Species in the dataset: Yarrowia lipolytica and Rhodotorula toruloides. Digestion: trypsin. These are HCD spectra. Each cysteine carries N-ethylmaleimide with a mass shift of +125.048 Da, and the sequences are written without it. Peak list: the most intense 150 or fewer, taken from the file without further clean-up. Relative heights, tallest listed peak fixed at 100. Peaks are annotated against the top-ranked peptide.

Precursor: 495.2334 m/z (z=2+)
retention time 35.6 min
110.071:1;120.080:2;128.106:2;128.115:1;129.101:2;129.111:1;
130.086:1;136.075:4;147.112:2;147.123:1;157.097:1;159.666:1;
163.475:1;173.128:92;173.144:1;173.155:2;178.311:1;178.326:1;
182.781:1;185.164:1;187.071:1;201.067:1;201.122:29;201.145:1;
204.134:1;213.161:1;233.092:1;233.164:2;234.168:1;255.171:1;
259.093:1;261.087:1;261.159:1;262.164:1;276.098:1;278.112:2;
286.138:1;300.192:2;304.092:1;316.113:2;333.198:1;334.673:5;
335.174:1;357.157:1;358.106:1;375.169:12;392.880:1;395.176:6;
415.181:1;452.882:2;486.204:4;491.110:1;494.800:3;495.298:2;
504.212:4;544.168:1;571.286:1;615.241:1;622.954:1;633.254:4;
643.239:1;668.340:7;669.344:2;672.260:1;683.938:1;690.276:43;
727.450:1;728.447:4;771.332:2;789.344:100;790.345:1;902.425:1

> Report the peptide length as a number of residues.
Length: 8 residues.

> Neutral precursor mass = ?
988.452 Da. Working: subtract the proton mass 1.00728 from the m/z, then multiply by 2.

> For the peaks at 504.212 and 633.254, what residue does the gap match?
They sit 129.042 apart, and that matches glutamate (E) (residue mass 129.043).

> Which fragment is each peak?
129.101 = y1-H2O; 130.086 = y1-NH3; 147.112 = y1; 157.097 = internal VG; 173.128 = a2; 185.164 = internal IV-CO; 187.071 = internal GE; 201.122 = b2; 213.161 = internal IV; 259.093 = internal EE; 286.138 = internal VGE; 300.192 = b3; 316.113 = internal GEE; 357.157 = y2-H2O; 358.106 = internal EC; 375.169 = y2; 395.176 = y6^2+; 415.181 = internal VGEE; 486.204 = y3-H2O; 504.212 = y3; 544.168 = internal GEEC; 615.241 = y4-H2O; 633.254 = y4; 672.260 = y5-H2O; 690.276 = y5; 771.332 = y6-H2O; 789.344 = y6; 790.345 = y6 isotope; 902.425 = y7

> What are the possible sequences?
SIVGEECK, high, 99%

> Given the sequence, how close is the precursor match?
Computed m/z 495.2341, giving -1.3 ppm error.